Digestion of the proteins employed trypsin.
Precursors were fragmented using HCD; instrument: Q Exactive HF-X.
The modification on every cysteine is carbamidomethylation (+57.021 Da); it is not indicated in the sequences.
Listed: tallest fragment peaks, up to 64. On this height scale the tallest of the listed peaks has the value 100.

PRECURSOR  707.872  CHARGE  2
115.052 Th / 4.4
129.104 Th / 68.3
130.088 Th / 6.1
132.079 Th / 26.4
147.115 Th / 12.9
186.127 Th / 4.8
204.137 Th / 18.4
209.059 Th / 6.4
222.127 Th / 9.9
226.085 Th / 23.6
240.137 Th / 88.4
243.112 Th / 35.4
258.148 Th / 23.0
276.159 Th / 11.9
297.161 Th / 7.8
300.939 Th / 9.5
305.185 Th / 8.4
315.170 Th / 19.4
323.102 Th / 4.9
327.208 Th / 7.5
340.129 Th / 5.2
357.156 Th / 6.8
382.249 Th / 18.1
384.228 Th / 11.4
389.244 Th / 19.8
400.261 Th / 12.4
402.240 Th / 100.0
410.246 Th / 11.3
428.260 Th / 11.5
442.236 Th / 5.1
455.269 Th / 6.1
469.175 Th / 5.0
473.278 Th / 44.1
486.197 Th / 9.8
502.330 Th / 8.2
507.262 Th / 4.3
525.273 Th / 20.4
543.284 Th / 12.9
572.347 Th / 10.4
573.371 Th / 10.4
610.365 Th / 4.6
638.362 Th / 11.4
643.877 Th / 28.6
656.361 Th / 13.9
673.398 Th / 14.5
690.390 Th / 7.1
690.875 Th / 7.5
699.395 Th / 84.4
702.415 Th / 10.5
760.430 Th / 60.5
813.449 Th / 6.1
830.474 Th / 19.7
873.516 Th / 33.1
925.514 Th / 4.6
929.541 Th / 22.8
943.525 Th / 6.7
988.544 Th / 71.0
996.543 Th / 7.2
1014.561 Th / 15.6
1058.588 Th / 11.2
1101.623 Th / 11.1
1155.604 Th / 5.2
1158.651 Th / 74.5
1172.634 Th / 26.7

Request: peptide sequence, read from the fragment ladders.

A neutral mass of 1413.729 Da follows from the precursor at m/z 707.872 with charge 2+.

y ladder as read from the C-terminus, with water plus a proton (19.018) as the base:
y1 147.115: +128.097 = K
y2 276.159: +129.044 = E
y3 389.244: +113.085 = L/I
y4 502.330: +113.086 = L/I
y5 573.371: +71.041 = A
y6 702.415: +129.044 = E
y7 830.474: +128.059 = Q
y8 929.541: +99.067 = V
y9 1058.588: +129.047 = E
y10 1172.634: +114.046 = N
Last y -> MH+ (whole peptide): 242.10 = possibly N + Q (order not shown)

The b-ion series, read from the N-terminus, with a start of 1.007 (one proton):
b2 243.112: +242.105 = possibly N + Q (order not shown)
b3 357.156: +114.044 = N
b4 486.197: +129.041 = E

The steps fix <gap 242.105>NEVQEALLEK, where a mass stands for residues that they leave open. Mass does not tell L from I, so L stands for either.

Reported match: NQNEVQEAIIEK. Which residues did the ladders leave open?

NQ accounts for the 242.105 gap (calc. 242.102).
Its calculated mass is 1413.710 Da, and the precursor gives 1413.729.

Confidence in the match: high, 99%
What each peak is: y1-H2O (129.104) | b2 (243.112) | y10 (1172.634) | b2-NH3 (226.085) | y2-H2O (258.148) | y8 (929.541) | y3 (389.244) | y7 (830.474) | y1 (147.115) | y2 (276.159) | y9 (1058.588) | y6 (702.415) | y5 (573.371) | b4 (486.197) | y4 (502.330) | b3 (357.156) | y7-NH3 (813.449) | y1-NH3 (130.088) | b3-NH3 (340.129) | y10-NH3 (1155.604) | QEAI internal (442.236) | b4-NH3 (469.175)
Looks chimeric with: EKGIDISTVAPTGK, charge 2, m/z 708.40; its peaks: y2 (204.137) | y3 (305.185) | b3 (315.170) | y4 (402.240) | y5 (473.278) | b5 (543.284) | y6 (572.347) | y7 (673.398) | y8 (760.430) | y9 (873.516) | b9 (943.525) | y10 (988.544) | b10 (1014.561) | y11 (1101.623) | y12 (1158.651)